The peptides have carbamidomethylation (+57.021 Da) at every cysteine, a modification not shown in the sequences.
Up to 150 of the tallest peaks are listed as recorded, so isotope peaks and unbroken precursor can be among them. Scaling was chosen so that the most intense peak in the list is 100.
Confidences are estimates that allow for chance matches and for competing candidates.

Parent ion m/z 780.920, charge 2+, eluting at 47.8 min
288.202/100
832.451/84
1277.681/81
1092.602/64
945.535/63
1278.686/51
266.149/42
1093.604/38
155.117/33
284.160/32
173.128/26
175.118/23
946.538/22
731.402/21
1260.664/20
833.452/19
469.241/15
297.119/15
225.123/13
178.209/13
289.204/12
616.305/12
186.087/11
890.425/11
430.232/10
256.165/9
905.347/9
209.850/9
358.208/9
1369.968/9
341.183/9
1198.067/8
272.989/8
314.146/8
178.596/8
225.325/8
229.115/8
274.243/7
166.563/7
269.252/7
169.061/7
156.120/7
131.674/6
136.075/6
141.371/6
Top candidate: [+42.0106]-LQGQFITSQIDIR (prob. 0.85); else something unlisted (prob. 0.15)
Modified residues: acetylation on the N-terminus; Elemental formula: C69H113N19O22; Monoisotopic mass: 1559.8308 Da; Intensity explained: 75%; Bond coverage: 8 of 12; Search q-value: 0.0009; Observed mass: 1559.825 Da; Order taken from the database: L1-Q2, S8-D11
Assignments: {"175.118": "y1", "288.202": "y2", "731.402": "y6", "832.451": "y7", "945.535": "y8", "1092.602": "y9", "1277.681": "y11", "284.160": "b2", "341.183": "b3", "469.241": "b4", "616.305": "b5", "1260.664": "y11-NH3", "266.149": "b2-H2O", "256.165": "a2", "186.087": "internal QG", "314.146": "internal QGQ", "289.204": "y2 isotope", "833.452": "y7 isotope", "946.538": "y8 isotope", "1093.604": "y9 isotope", "1278.686": "y11 isotope"}

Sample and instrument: The specimen is from Flavobacterium johnsoniae UW101. The peptides result from digestion with trypsin. Instrument = Orbitrap Fusion Lumos.